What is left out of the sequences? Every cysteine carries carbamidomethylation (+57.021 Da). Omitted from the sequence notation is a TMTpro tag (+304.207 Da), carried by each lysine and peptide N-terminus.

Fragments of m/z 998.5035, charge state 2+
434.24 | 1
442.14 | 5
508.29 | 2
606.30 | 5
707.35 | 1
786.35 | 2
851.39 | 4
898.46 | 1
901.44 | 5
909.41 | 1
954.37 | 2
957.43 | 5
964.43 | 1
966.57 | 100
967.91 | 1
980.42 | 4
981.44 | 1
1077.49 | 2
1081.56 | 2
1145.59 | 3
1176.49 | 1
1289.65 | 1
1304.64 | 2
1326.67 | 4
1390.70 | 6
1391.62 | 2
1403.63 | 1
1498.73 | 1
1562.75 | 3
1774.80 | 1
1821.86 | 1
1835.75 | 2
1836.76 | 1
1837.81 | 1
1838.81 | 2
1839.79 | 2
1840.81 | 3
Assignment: EGDTGSPEVQVAM(ox)LSR - good, 90%
PTMs: oxidation on M13
Precursor mass error: +1.0 ppm
Cleavages seen: 7 of 15
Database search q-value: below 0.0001
Species: Streptomyces formicae
Order not fixed by the main ion series: G2-D3, G5-S6, P7-E8, V9-Q10, V11-S15
Annotated peaks: 1145.59: y10, 1390.70: y13, 1562.75: y15, 434.24: b1, 606.30: b3, 707.35: b4, 851.39: b6, 1077.49: b8, 1304.64: b10, 1821.86: b15, 901.44: y8-H2O, 1391.62: y13 isotope

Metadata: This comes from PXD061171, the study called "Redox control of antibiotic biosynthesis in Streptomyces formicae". The biological source of the sample is Streptomyces formicae. Digest: trypsin. Instrument: Orbitrap Eclipse, CID. Fragment masses are of low resolution, good to about 0.5 m/z.